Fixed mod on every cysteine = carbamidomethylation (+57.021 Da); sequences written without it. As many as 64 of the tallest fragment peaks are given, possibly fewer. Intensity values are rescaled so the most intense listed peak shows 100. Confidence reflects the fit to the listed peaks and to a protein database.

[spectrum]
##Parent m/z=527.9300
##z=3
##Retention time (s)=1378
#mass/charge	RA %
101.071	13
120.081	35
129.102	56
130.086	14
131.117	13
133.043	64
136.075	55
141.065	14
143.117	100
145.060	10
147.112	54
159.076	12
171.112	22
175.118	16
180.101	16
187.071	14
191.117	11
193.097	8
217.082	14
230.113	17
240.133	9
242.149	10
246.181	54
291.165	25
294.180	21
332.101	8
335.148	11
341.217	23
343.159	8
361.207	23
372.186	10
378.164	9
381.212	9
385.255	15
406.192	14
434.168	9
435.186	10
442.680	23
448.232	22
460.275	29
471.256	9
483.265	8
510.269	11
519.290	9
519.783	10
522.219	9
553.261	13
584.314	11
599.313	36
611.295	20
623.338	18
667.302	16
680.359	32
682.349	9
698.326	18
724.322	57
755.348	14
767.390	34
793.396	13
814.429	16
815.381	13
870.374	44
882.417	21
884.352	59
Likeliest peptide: KQDVGATDSGYVDVK
Match confidence: 99%
Modifications: none
Molecular formula: C67H108N18O26
Mass error: -0.0 ppm
Share of listed intensity explained: 43%
Precursor neutral mass: 1580.768 Da
Ions assigned:
m/z 129.102: y1-H2O
m/z 136.075: Imm-Y
m/z 246.181: y2
m/z 147.112: y1
m/z 599.313: b6
m/z 120.081: b2-H2O^2
m/z 767.390: y7
m/z 680.359: y6
m/z 460.275: y4
m/z 361.207: y3
m/z 882.417: y8
m/z 611.295: b12^2
m/z 623.338: y5
m/z 230.113: GAT internal
m/z 130.086: y1-NH3
m/z 101.071: Imm-Q
m/z 815.381: b8
m/z 510.269: b5-H2O
m/z 372.186: b3
m/z 435.186: GYVD internal
m/z 682.349: b7-H2O
m/z 471.256: b4
m/z 240.133: b2-NH3
m/z 378.164: YVD internal
m/z 343.159: QDV internal

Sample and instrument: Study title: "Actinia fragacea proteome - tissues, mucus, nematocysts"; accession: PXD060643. organism=Actinia fragacea. Experimental condition: material: nematocysts; extract: SDT buffer protein extract, trypsin digest. Protein digestion was performed with trypsin. Instrument | Q Exactive HF.